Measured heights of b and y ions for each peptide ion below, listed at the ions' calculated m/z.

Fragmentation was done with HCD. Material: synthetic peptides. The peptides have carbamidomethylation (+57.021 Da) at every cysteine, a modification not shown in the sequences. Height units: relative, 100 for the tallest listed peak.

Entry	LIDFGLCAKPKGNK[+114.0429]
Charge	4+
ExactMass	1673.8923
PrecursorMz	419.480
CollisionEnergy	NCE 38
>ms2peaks
1) 227.175  21 b2
2) 261.156  31 y1
3) 342.202  9 b3
4) 375.199  30 y2
5) 377.210  3 y9(3+)
6) 415.234  17 b11(3+)
7) 432.220  17 y3
8) 508.769  22 y8(2+)
9) 509.773  5 b9(2+)
10) 546.292  7 b5
11) 560.315  11 y4
12) 565.311  78 y9(2+)
13) 593.822  15 y10(2+)
14) 657.368  100 y5
15) 659.376  10 b6
16) 667.356  6 y11(2+)
17) 785.463  24 y6
18) 856.500  20 y7
19) 1016.531  18 y8
20) 1018.539  4 b9
21) 1129.615  6 y9
$$$$

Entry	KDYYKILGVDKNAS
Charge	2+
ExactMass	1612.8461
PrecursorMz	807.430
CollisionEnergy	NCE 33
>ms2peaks
1) 106.050  5 y1
2) 177.087  5 y2
3) 244.129  100 b2
4) 291.130  12 y3
5) 407.193  67 b3
6) 419.225  47 y4
7) 522.806  5 y10(2+)
8) 534.252  42 y5
9) 570.256  51 b4
10) 598.322  16 b10(2+)
11) 662.369  42 b11(2+)
12) 685.869  12 y12(2+)
13) 690.342  63 y7
14) 698.351  95 b5
15) 719.390  74 b12(2+)
16) 743.383  14 y13(2+)
17) 754.909  72 b13(2+)
18) 803.426  49 y8
19) 811.435  84 b6
20) 916.510  30 y9
21) 924.519  72 b7
22) 981.540  14 b8
23) 1044.605  30 y10
24) 1080.609  49 b9
25) 1195.636  40 b10
26) 1207.668  14 y11
27) 1323.731  12 b11
28) 1370.731  9 y12
29) 1485.758  9 y13
$$$$

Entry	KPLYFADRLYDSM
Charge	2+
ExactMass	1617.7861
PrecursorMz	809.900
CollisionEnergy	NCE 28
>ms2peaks
1) 150.058  11 y1
2) 226.155  56 b2
3) 237.090  23 y2
4) 339.239  45 b3
5) 352.117  5 y3
6) 496.272  5 b8(2+)
7) 502.302  45 b4
8) 515.181  5 y4
9) 552.814  6 b9(2+)
10) 634.345  25 b10(2+)
11) 649.371  18 b5
12) 691.859  100 b11(2+)
13) 697.326  2 y11(2+)
14) 720.408  7 b6
15) 735.375  33 b12(2+)
16) 745.853  53 y12(2+)
17) 784.366  37 y6
18) 835.435  12 b7
19) 899.393  17 y7
20) 970.430  46 y8
21) 991.536  6 b8
22) 1104.620  4 b9
23) 1117.498  71 y9
24) 1267.683  3 b10
25) 1280.562  61 y10
26) 1382.710  2 b11
27) 1393.646  31 y11
28) 1490.698  29 y12
$$$$

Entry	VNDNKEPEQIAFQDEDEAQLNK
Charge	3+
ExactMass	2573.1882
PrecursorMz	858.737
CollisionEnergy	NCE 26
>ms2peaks
1) 147.113  14 y1
2) 214.119  23 b2
3) 261.156  45 y2
4) 329.146  9 b3
5) 374.240  42 y3
6) 399.193  2 b7(2+)
7) 443.188  8 b4
8) 463.714  7 b8(2+)
9) 502.298  25 y4
10) 527.744  93 b9(2+)
11) 571.283  15 b5
12) 573.336  31 y5
13) 584.286  56 b10(2+)
14) 595.270  15 y10(2+)
15) 619.804  52 b11(2+)
16) 668.804  28 y11(2+)
17) 693.338  10 b12(2+)
18) 700.326  58 b6
19) 702.378  22 y6
20) 704.323  4 y12(2+)
21) 757.368  4 b13(2+)
22) 760.865  3 y13(2+)
23) 797.379  5 b7
24) 814.881  4 b14(2+)
25) 817.405  31 y7
26) 824.894  2 y14(2+)
27) 879.402  2 b15(2+)
28) 926.421  20 b8
29) 936.916  1 b16(2+)
30) 937.942  10 y16(2+)
31) 946.448  35 y8
32) 1001.437  4 b17(2+)
33) 1002.463  3 y17(2+)
34) 1036.956  2 b18(2+)
35) 1054.480  54 b9
36) 1061.475  100 y9
37) 1066.511  2 y18(2+)
38) 1100.985  2 b19(2+)
39) 1123.532  4 y19(2+)
40) 1157.527  2 b20(2+)
41) 1167.564  28 b10
42) 1181.046  9 y20(2+)
43) 1189.533  53 y10
44) 1214.549  2 b21(2+)
45) 1238.067  4 y21(2+)
46) 1238.601  36 b11
47) 1336.602  66 y11
48) 1385.670  8 b12
49) 1407.639  45 y12
50) 1513.728  2 b13
51) 1520.723  6 y13
$$$$

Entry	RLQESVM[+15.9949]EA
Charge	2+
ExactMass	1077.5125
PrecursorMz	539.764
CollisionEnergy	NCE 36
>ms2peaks
1) 219.098  4 y2
2) 264.150  1 b4(2+)
3) 270.192  4 b2
4) 307.666  5 b5(2+)
5) 366.133  12 y3
6) 398.251  10 b3
7) 527.294  23 b4
8) 614.326  56 b5
9) 713.394  100 b6
10) 860.429  27 b7
11) 989.472  2 b8
$$$$

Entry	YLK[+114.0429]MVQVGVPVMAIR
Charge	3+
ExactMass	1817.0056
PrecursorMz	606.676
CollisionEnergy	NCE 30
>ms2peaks
1) 175.119  4 y1
2) 277.155  3 b2
3) 288.203  1 y2
4) 343.705  36 y6(2+)
5) 359.240  2 y3
6) 375.204  3 b5(2+)
7) 393.239  2 y7(2+)
8) 439.234  3 b6(2+)
9) 488.768  1 b7(2+)
10) 490.281  18 y4
11) 517.279  4 b8(2+)
12) 519.293  3 b3
13) 589.349  9 y5
14) 650.333  3 b4
15) 686.402  100 y6
16) 749.401  5 b5
17) 771.436  2 y13(2+)
18) 785.470  3 y7
19) 842.492  18 y8
20) 877.460  10 b6
21) 941.560  7 y9
22) 976.528  2 b7
23) 1033.550  15 b8
24) 1132.618  4 b9
$$$$

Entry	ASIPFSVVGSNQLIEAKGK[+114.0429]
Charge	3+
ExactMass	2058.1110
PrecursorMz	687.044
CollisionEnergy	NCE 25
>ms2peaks
1) 159.076  3 b2
2) 261.156  2 y1
3) 272.160  3 b3
4) 318.177  7 y2
5) 380.222  5 y6(2+)
6) 436.764  1 y7(2+)
7) 446.272  6 y3
8) 516.282  1 b5
9) 517.309  13 y4
10) 629.841  5 y11(2+)
11) 646.352  32 y5
12) 679.375  9 y12(2+)
13) 702.382  2 b7
14) 728.910  3 y13(2+)
15) 759.436  31 y6
16) 772.426  6 y14(2+)
17) 845.960  4 y15(2+)
18) 872.520  9 y7
19) 894.486  100 y16(2+)
20) 951.028  2 y17(2+)
21) 1000.579  1 y8
22) 1114.621  1 y9
23) 1187.605  2 b12
24) 1201.654  1 y10
25) 1258.675  7 y11
26) 1357.743  2 y12
$$$$

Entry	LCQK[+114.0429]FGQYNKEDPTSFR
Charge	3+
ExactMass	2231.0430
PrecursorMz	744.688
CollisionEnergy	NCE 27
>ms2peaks
1) 175.119  5 y1
2) 274.122  40 b2
3) 304.164  3 y5(2+)
4) 402.181  9 b3
5) 409.219  2 y3
6) 490.246  8 y8(2+)
7) 510.267  3 y4
8) 547.267  9 y9(2+)
9) 607.320  100 y5
10) 628.799  11 y10(2+)
11) 644.318  12 b4
12) 691.338  3 b10(2+)
13) 692.828  3 y11(2+)
14) 721.339  51 y12(2+)
15) 722.347  27 y6
16) 791.387  8 b5
17) 794.873  64 y13(2+)
18) 813.372  18 b12(2+)
19) 848.408  4 b6
20) 851.389  31 y7
21) 915.942  57 y14(2+)
22) 976.467  6 b7
23) 979.484  10 y8
24) 979.971  68 y15(2+)
25) 1029.473  3 b16(2+)
26) 1059.987  25 y16(2+)
27) 1093.527  11 y9
28) 1139.530  3 b8
29) 1256.591  7 y10
30) 1441.671  3 y12
$$$$

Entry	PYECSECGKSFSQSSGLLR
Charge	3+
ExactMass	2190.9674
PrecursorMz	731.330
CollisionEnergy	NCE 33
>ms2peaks
1) 175.119  26 y1
2) 261.123  55 b2
3) 288.203  8 y2
4) 390.166  31 b3
5) 401.287  4 y3
6) 458.309  13 y4
7) 545.341  28 y5
8) 550.197  12 b4
9) 599.729  6 b10(2+)
10) 605.333  6 y11(2+)
11) 632.373  57 y6
12) 633.844  8 y12(2+)
13) 637.229  5 b5
14) 673.263  2 b11(2+)
15) 713.859  28 y13(2+)
16) 760.431  36 y7
17) 766.271  7 b6
18) 778.380  7 y14(2+)
19) 821.896  28 y15(2+)
20) 847.463  81 y8
21) 901.912  44 y16(2+)
22) 926.302  4 b7
23) 966.433  59 y17(2+)
24) 983.323  4 b8
25) 994.532  52 y9
26) 1047.965  45 y18(2+)
27) 1081.564  100 y10
28) 1111.418  3 b9
29) 1198.450  3 b10
30) 1209.659  10 y11
31) 1266.680  23 y12
32) 1426.711  14 y13
33) 1555.753  4 y14
34) 1642.785  6 y15
$$$$

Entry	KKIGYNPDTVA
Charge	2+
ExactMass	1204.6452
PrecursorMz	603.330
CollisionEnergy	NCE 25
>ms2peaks
1) 189.123  17 y2
2) 257.197  5 b2
3) 290.171  5 y3
4) 370.281  6 b3
5) 427.303  1 b4
6) 458.748  10 b8(2+)
7) 502.251  15 y5
8) 509.272  42 b9(2+)
9) 558.806  100 b10(2+)
10) 590.366  10 b5
11) 616.294  5 y6
12) 704.409  19 b6
13) 836.378  1 y8
14) 916.489  13 b8
15) 949.463  3 y9
16) 1017.536  20 b9
17) 1077.557  3 y10
$$$$

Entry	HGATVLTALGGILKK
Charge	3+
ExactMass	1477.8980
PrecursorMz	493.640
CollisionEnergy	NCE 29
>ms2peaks
1) 147.113  14 y1
2) 195.088  2 b2
3) 275.208  12 y2
4) 290.166  6 b6(2+)
5) 308.213  6 y6(2+)
6) 340.690  25 b7(2+)
7) 364.755  20 y7(2+)
8) 376.208  6 b8(2+)
9) 388.292  8 y3
10) 400.274  11 y8(2+)
11) 450.797  9 y9(2+)
12) 466.241  47 b5
13) 507.340  2 y10(2+)
14) 558.397  17 y5
15) 579.325  41 b6
16) 615.419  100 y6
17) 671.427  6 y14(2+)
18) 680.373  17 b7
19) 728.503  44 y7
20) 751.410  45 b8
21) 799.540  31 y8
22) 900.588  28 y9
23) 978.537  3 b11
$$$$

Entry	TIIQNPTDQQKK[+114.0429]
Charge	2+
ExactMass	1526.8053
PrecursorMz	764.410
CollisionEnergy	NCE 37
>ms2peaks
1) 215.139  100 b2
2) 261.156  24 y1
3) 328.223  11 b3
4) 389.251  53 y2
5) 456.282  5 b4
6) 479.751  10 y7(2+)
7) 517.309  11 y3
8) 645.368  12 y4
9) 760.395  14 y5
10) 861.442  12 y6
11) 958.495  83 y7
12) 1072.538  22 y8
13) 1200.597  2 y9
14) 1313.681  4 y10
$$$$

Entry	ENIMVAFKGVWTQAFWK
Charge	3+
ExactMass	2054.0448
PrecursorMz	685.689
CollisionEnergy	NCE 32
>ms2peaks
1) 147.113  25 y1
2) 244.093  100 b2
3) 333.192  42 y2
4) 357.177  31 b3
5) 467.247  9 b8(2+)
6) 480.261  25 y3
7) 551.298  27 y4
8) 625.838  38 y10(2+)
9) 638.331  3 b11(2+)
10) 679.356  25 y5
11) 699.372  24 y11(2+)
12) 734.890  57 y12(2+)
13) 780.404  40 y6
14) 784.425  77 y13(2+)
15) 788.403  3 b14(2+)
16) 849.945  80 y14(2+)
17) 906.487  27 y15(2+)
18) 966.483  59 y7
19) 990.508  4 b9
20) 1065.552  16 y8
21) 1122.573  71 y9
22) 1250.668  18 y10
23) 1397.736  3 y11
24) 1468.774  3 y12
$$$$

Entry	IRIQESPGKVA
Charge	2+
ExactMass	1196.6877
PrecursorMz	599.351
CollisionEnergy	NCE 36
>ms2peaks
1) 189.123  12 y2
2) 270.192  7 b2
3) 317.218  4 y3
4) 320.692  3 b5(2+)
5) 364.208  3 b6(2+)
6) 383.277  2 b3
7) 412.735  1 b7(2+)
8) 471.293  5 y5
9) 505.293  3 b9(2+)
10) 511.335  11 b4
11) 554.827  57 b10(2+)
12) 558.325  2 y6
13) 640.378  39 b5
14) 727.410  96 b6
15) 824.462  1 b7
16) 881.484  100 b8
17) 1009.579  45 b9
$$$$